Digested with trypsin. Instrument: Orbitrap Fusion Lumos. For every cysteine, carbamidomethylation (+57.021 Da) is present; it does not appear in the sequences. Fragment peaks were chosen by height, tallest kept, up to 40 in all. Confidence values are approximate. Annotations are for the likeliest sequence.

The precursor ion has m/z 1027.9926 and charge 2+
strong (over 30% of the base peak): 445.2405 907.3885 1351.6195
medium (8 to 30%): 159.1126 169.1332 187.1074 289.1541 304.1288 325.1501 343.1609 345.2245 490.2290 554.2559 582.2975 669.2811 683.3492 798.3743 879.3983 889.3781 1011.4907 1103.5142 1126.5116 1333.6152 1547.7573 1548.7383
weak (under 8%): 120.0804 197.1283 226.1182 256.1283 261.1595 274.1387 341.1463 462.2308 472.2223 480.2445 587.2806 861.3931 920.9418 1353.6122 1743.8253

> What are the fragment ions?
mz,ion
445.2405,y5+
582.2975,y6+ +H
683.3492,y7+ +T
798.3743,y8+ +D
1011.4907,y10+ +NV
1126.5116,y11+ +D
1351.6195,y13+ +PQ
1547.7573,y15+ +PV
187.1074,b2+ +SV
274.1387,b3+ +S
1333.6152,y13-H2O+
256.1283,b3-H2O+
343.1609,b4-H2O+
490.2290,b5-H2O+
587.2806,b6-H2O+
159.1126,a2+
169.1332,internal PV-CO
197.1283,internal PV
226.1182,internal PQ
341.1463,internal PQD
554.2559,internal PQDNV
669.2811,internal PQDNVD
120.0804,Imm-F

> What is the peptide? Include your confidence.
SVSSFPVPQDNVDTHPGSGK (confidence 99%)

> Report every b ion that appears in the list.
b2 and b3.

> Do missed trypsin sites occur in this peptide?
Zero missed sites.

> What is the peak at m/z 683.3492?
The peak at m/z 683.3492 is assigned to y7+, which represents the last 7 residues (THPGSGK), charge 1+.